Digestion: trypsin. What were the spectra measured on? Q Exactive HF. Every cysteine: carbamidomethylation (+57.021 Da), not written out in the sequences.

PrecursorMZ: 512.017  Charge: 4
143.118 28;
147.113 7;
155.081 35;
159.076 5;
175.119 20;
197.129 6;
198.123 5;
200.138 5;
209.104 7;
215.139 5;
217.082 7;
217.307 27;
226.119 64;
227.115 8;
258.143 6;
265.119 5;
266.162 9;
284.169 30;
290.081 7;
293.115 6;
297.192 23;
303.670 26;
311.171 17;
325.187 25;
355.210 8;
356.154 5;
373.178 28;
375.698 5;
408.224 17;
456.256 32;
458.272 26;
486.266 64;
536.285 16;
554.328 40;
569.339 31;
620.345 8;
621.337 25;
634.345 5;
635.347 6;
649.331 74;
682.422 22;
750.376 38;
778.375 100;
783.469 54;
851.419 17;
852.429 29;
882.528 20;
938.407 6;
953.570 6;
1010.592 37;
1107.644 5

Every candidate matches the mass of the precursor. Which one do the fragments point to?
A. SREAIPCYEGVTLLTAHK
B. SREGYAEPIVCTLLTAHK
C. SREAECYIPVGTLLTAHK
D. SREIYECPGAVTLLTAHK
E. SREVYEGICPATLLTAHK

Candidate D. In terms of matched b and y ions, the counts are 9 for A, 8 for B, 8 for C, 18 for D and 8 for E.

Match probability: 0.99
Assignments: 147.113: y1, 155.081: internal PG, 197.129: internal TL-H2O, 209.104: internal AH, 215.139: internal TL, 226.119: internal PGA, 227.115: b2-NH3, 265.119: internal YE-CO, 266.162: y2-H2O, 284.169: y2, 290.081: internal EC, 293.115: internal YE, 325.187: internal PGAV, 355.210: y3, 356.154: b3-NH3, 373.178: b3, 456.256: y4, 458.272: a4, 486.266: b4, 554.328: y11 2+, 569.339: y5, 621.337: a5, 634.345: y12 2+, 649.331: b5, 682.422: y6, 750.376: a6, 778.375: b6, 783.469: y7, 882.528: y8, 938.407: b7, 953.570: y9, 1010.592: y10, 1107.644: y11
Probably mixed in: GISEVVFDR, charge 2, m/z 511.27; its peaks: 175.119: y1, 258.143: b3, 536.285: y4, 635.347: y5, 851.419: y7